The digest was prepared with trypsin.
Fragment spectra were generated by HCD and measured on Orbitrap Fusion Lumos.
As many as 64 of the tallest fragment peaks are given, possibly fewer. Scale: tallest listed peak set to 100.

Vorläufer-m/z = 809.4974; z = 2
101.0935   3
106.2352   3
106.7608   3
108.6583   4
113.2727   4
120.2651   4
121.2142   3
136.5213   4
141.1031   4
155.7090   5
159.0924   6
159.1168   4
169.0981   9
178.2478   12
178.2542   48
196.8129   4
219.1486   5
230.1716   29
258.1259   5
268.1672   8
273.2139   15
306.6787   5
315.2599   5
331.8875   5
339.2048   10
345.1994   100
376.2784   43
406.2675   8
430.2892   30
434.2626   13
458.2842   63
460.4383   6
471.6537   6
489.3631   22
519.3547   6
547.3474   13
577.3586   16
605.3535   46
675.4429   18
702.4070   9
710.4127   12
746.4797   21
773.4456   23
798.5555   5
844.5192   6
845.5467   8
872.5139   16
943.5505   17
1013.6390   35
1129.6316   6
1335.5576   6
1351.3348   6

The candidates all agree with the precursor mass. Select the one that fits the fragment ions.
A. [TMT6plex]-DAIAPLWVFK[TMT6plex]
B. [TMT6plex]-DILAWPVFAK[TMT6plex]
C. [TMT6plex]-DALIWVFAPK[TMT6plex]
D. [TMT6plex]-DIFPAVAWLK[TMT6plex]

Selected: D, [TMT6plex]-DIFPAVAWLK[TMT6plex]. Matched b and y ions per candidate: 2 for A, 3 for B, 2 for C and 14 for D.

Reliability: 0.99
Labelled peaks:
141.1031 internal-PA-CO
159.0924 immonium W
169.0981 internal-PA
230.1716 cleaved tag
258.1259 internal-AW
268.1672 internal-PAV
339.2048 internal-PAVA
345.1994 b1
376.2784 y1
430.2892 a2
458.2842 b2
489.3631 y2
577.3586 a3
605.3535 b3
675.4429 y3
702.4070 b4
746.4797 y4
773.4456 b5
844.5192 a6
845.5467 y5
872.5139 b6
943.5505 b7
1013.6390 y7
1129.6316 b8